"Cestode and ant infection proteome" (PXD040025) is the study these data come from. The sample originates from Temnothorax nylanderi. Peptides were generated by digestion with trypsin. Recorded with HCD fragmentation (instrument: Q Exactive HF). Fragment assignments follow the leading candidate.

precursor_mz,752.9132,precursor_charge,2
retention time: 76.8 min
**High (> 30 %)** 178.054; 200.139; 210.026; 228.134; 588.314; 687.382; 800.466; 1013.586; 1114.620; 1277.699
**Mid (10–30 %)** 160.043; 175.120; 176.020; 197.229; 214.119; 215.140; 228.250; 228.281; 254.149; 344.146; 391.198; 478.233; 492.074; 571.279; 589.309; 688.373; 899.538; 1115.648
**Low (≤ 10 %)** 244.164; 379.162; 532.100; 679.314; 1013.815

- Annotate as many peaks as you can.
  {"175.120": "y1", "200.139": "a2", "214.119": "int NV", "228.134": "b2", "379.162": "int YTN", "391.198": "b3", "478.233": "int YTNV", "571.279": "y6-17", "588.314": "y6", "687.382": "y7", "800.466": "y8", "899.538": "y9", "1013.586": "y10", "1114.620": "y11", "1277.699": "y12"}

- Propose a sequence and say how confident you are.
  NIYTNVIVPTAGSR
Posterior probability: 99%
Not ruled out: none

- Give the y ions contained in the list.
  y1, y6, y7, y8, y9, y10, y11 and y12.

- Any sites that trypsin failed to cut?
  Count: 0.

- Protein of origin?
  Peroxisomal multifunctional enzyme type 2 (LOC112454923, A0A6J1PRF6, Temnothorax curvispinosus), residues 185 to 198; the same sequence is also encoded elsewhere (other genes: 1).